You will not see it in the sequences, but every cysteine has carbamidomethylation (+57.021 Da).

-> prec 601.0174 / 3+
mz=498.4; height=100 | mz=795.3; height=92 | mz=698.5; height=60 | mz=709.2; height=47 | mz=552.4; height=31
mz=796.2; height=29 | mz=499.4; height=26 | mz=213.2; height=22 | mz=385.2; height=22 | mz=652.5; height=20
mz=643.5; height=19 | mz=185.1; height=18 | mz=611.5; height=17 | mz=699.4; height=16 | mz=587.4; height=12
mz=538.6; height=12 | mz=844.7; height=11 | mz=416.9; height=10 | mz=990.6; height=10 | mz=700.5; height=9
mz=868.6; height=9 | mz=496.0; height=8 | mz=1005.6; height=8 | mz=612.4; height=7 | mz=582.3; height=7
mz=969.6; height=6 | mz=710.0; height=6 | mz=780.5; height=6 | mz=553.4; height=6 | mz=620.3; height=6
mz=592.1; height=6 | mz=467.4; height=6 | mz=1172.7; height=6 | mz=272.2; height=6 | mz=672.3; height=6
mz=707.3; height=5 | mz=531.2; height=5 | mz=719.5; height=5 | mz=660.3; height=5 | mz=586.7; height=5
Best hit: IVGDPHNVTGISLPLLR, 99%
Modifications: none; Molecular formula: C81H137N23O23; Precursor mass error: +2.6 ppm; Bond coverage: 11 of 16; Neutral mass: 1800.030 Da; Residues the ladder does not order: G3-D4, N7-V8, P14-R17
Ion assignments:
mz=498.4; height=100; id=y4 | mz=795.3; height=92; id=y15^2+ | mz=698.5; height=60; id=y6 | mz=709.2; height=47; id=y13^2+ | mz=552.4; height=31; id=b11^2+
mz=796.2; height=29; id=none | mz=499.4; height=26; id=y4 isotope | mz=213.2; height=22; id=b2 | mz=385.2; height=22; id=b4 | mz=652.5; height=20; id=b13^2+
mz=643.5; height=19; id=b13-H2O^2+ | mz=185.1; height=18; id=a2 | mz=611.5; height=17; id=y5 | mz=699.4; height=16; id=y6 isotope | mz=587.4; height=12; id=none
mz=538.6; height=12; id=none | mz=844.7; height=11; id=y16^2+ | mz=416.9; height=10; id=b8^2+ | mz=990.6; height=10; id=b10 | mz=700.5; height=9; id=none
mz=868.6; height=9; id=y8 | mz=496.0; height=8; id=b10^2+ | mz=1005.6; height=8; id=none | mz=612.4; height=7; id=y5 isotope | mz=582.3; height=7; id=none
mz=969.6; height=6; id=y9 | mz=710.0; height=6; id=none | mz=780.5; height=6; id=none | mz=553.4; height=6; id=none | mz=620.3; height=6; id=none
mz=592.1; height=6; id=y11^2+ | mz=467.4; height=6; id=b9^2+ | mz=1172.7; height=6; id=b12-H2O | mz=272.2; height=6; id=none | mz=672.3; height=6; id=none
mz=707.3; height=5; id=none | mz=531.2; height=5; id=none | mz=719.5; height=5; id=none | mz=660.3; height=5; id=y12^2+ | mz=586.7; height=5; id=none

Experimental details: Source organism: Cutibacterium granulosum DSM 20700. The proteins had been digested by trypsin. The mass spectrometer used was Orbitrap Fusion Lumos, with CID as the fragmentation method. Fragment m/z values are accurate only to about 0.5.